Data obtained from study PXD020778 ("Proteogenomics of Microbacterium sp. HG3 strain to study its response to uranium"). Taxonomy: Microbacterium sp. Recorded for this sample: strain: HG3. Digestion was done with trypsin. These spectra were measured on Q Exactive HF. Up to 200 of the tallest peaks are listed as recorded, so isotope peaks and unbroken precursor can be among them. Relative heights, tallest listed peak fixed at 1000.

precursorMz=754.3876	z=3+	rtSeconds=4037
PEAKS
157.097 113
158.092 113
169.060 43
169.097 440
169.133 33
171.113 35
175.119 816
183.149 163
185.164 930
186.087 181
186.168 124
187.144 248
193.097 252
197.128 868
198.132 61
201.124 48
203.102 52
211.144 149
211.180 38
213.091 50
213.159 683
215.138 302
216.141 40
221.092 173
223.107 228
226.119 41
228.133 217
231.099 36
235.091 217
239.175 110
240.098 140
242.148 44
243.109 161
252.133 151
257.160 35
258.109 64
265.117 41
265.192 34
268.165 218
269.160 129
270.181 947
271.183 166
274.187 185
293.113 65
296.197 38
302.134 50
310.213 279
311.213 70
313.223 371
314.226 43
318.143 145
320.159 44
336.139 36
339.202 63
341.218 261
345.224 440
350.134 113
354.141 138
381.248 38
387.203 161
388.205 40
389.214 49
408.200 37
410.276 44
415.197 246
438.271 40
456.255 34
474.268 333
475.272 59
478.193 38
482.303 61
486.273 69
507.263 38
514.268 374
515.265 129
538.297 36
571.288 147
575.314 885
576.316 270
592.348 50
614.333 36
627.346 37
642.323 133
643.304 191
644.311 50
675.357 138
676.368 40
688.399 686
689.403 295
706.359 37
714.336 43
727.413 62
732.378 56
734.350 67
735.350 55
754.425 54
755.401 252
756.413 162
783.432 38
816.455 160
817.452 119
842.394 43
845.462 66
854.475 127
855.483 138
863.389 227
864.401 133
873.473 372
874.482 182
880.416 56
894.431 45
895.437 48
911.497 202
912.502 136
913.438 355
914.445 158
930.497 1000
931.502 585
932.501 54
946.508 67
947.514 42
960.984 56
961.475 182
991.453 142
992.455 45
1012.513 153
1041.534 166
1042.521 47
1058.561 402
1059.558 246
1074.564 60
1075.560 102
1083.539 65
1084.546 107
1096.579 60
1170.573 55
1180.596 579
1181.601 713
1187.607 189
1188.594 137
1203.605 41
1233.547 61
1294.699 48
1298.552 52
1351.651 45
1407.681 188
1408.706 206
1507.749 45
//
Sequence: LVGAPPGYVGYEQGGQLTEAVR
Reliability: 0.99
Calculated mass: 2260.1488 Da
Precursor mass error: -3.5 ppm
Bonds covered: 18 of 21
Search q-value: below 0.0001
Precursor neutral mass: 2260.141 Da
Residues whose order the peaks leave open: L1-V2, P6-G7, Y8-V9
Matched peaks: [(175.119, "y1"), (274.187, "y2"), (345.224, "y3"), (474.268, "y4"), (575.314, "y5"), (688.399, "y6"), (816.455, "y7"), (873.473, "y8"), (930.497, "y9"), (1058.561, "y10"), (1187.607, "y11"), (1407.681, "y13"), (960.984, "y18 2+"), (213.159, "b2"), (270.181, "b3"), (341.218, "b4"), (438.271, "b5"), (592.348, "b7"), (854.475, "b9"), (911.497, "b10"), (1074.564, "b11"), (1203.605, "b12"), (158.092, "y1-NH3"), (257.160, "y2-NH3"), (456.255, "y4-H2O"), (1041.534, "y10-NH3"), (1170.573, "y11-NH3"), (185.164, "a2"), (313.223, "a4"), (410.276, "a5"), (157.097, "internal VG"), (169.097, "internal AP"), (171.113, "internal AV"), (186.087, "internal QG"), (193.097, "internal GY-CO"), (203.102, "internal TE-CO"), (221.092, "internal GY"), (226.119, "internal GAP"), (228.133, "internal VGA"), (231.099, "internal TE"), (240.098, "internal EQ-H2O"), (242.148, "internal QL"), (243.109, "internal QGG"), (252.133, "internal PPG"), (258.109, "internal EQ"), (265.117, "internal YE-CO"), (293.113, "internal YE"), (302.134, "internal TEA"), (318.143, "internal PGY"), (320.159, "internal GYV"), (350.134, "internal GYE"), (415.197, "internal PPGY"), (478.193, "internal GYEQ"), (514.268, "internal PPGYV"), (571.288, "internal PPGYVG"), (186.168, "a2 M+1"), (271.183, "b3 M+1"), (314.226, "a4 M+1"), (475.272, "y4 M+1"), (576.316, "y5 M+1"), (689.403, "y6 M+1"), (817.452, "y7 M+1"), (855.483, "b9 M+1"), (874.482, "y8 M+1"), (912.502, "b10 M+1"), (931.502, "y9 M+1"), (932.501, "y9 M+2"), (1059.558, "y10 M+1")]
Apparently also in the isolation window: ITLPAVAQAHGLTTD (2+), giving b2 215.138, y2 235.091, y3 336.139, y6 643.304, y8 842.394, y9 913.438, y11 1083.539, y12 1180.596